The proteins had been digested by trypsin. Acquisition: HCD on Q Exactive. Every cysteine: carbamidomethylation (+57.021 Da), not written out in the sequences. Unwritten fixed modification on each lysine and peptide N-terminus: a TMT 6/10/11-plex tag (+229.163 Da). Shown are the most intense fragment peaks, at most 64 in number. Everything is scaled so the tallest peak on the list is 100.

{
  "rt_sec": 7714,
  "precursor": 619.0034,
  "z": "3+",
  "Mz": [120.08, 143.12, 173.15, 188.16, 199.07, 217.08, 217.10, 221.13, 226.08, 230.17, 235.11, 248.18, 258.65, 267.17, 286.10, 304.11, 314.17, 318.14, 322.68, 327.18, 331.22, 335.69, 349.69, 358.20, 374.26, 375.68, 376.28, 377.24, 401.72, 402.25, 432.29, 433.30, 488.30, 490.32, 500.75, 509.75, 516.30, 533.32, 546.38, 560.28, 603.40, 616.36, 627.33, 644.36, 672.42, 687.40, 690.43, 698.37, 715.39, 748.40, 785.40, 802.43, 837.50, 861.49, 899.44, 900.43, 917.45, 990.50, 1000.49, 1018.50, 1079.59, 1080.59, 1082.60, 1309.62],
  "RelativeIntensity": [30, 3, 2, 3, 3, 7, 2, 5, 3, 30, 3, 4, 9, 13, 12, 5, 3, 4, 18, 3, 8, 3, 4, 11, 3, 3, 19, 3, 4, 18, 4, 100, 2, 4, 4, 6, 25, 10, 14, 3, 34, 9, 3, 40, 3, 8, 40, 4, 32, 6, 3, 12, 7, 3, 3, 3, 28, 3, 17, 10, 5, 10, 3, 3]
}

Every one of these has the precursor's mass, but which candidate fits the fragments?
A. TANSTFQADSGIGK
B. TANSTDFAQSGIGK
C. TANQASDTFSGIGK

(C)
For the b and y ions, the match counts are 9 for A, 9 for B and 15 for C.

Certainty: very strong, 99%
Fragment assignments:
mz,ion
120.08,immonium F
199.07,int(DT-H2O)
217.08,int(DT)
217.10,int(FS-H2O)
230.17,intact tag
235.11,int(FS)
286.10,int(SDT-H2O)
304.11,int(SDT)
331.22,b1
374.26,a2
376.28,y1
402.25,b2
433.30,y2
488.30,a3
516.30,b3
546.38,y3
603.40,y4
616.36,a4
627.33,b4-NH3
644.36,b4
672.42,y5-H2O
687.40,a5
690.43,y5
698.37,b5-NH3
715.39,b5
785.40,b6-NH3
802.43,b6
837.50,y6
899.44,b7-H2O
900.43,b7-NH3
917.45,b7
990.50,a8
1000.49,b8-H2O
1018.50,b8
1309.62,b11